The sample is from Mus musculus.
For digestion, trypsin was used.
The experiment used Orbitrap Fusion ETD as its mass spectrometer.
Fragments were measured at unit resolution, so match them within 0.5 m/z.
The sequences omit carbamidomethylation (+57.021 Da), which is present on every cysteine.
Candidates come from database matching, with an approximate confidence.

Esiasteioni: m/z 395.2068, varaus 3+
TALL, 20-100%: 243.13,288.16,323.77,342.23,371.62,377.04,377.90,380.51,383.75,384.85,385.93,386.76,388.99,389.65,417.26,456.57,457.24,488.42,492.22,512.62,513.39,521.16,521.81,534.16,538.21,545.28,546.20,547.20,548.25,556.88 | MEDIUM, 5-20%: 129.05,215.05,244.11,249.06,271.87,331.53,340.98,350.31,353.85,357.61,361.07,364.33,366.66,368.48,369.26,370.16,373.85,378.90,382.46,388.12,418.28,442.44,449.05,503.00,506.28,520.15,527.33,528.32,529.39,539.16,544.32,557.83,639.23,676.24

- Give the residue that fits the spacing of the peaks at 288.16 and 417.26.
  That is a gap of 129.10, so it matches glutamate (E) (residue mass 129.04).

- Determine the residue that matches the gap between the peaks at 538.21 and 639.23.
  Here the gap is 101.02, a match for threonine (T) with its residue mass of 101.05.

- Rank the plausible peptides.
  AAEHETKELR
Confidence: 0.99

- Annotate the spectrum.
  288.16 (y2), 323.77 (y5^2), 371.62 (y9^3), 388.12 (y6^2), 417.26 (y3), 449.05 (b8^2), 456.57 (y7^2), 521.16 (y8^2), 538.21 (b5), 539.16 (b5 iso1), 545.28 (y4), 556.88 (y9^2), 639.23 (b6)

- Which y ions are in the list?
  y2, y3, y4, y5, y6, y7, y8 and y9.